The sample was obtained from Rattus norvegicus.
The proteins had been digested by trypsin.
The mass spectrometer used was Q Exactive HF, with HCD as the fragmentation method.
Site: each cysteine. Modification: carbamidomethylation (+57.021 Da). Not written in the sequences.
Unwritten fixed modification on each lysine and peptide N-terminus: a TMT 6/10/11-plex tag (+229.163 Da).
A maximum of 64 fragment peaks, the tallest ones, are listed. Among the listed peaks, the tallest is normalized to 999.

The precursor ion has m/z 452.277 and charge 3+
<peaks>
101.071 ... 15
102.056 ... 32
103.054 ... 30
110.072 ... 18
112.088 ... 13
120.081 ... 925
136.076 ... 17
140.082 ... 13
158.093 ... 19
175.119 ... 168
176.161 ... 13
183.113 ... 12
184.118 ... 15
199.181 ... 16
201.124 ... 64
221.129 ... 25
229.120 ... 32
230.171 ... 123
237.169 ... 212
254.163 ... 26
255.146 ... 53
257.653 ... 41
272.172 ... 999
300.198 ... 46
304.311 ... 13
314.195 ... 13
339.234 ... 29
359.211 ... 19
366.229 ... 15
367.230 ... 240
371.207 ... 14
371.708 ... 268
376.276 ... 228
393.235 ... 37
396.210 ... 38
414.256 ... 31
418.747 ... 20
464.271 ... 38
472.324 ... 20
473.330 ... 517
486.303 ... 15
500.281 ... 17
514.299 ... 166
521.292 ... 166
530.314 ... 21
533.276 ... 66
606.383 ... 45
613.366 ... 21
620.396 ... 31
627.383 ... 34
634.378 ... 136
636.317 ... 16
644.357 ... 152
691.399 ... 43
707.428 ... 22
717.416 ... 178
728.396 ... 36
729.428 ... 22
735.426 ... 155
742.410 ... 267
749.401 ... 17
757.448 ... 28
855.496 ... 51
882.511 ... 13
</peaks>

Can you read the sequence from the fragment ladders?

In neutral form, the 3+ precursor at m/z 452.277 has a mass of 1353.809 Da.

y fragments, read from the C-terminus, starting with one water and one proton (19.018):
y1 376.276: +357.258 = K(+229.16)
y2 473.330: +97.054 = P
y3 620.396: +147.066 = F
Last y -> MH+ (whole peptide): 734.42 = a stretch that the mass alone does not identify

For the b series, read from the N-terminus and start from a proton (1.007):
b1 393.235: +392.228 = Y with the terminal +229.16
b2 464.271: +71.036 = A
b3 521.292: +57.021 = G
b4 634.378: +113.086 = L/I
b5 735.426: +101.048 = T
Step from the final b ion to the whole peptide (MH+ - H2O): 601.38 = a stretch that the mass alone does not identify

Calculated mass 1353.806 Da; matched peptide YAGLTFPK. Note that the steps do not separate L from I.

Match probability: 0.99
What each peak is:
m/z 120.081: imm. F
m/z 136.076: imm. Y
m/z 230.171: whole tag
m/z 237.169: y2(2+)
m/z 376.276: y1
m/z 393.235: b1
m/z 464.271: b2
m/z 473.330: y2
m/z 521.292: b3
m/z 606.383: a4
m/z 620.396: y3
m/z 634.378: b4
m/z 707.428: a5
m/z 717.416: b5-H2O
m/z 735.426: b5
Probable co-eluting peptide: HFLDIIDPR, charge 3, m/z 452.26; its peaks: y1 175.119, y2 272.172, y4 500.281, b2 514.299, y5 613.366, b3 627.383, y6 728.396, b4 742.410, b5 855.496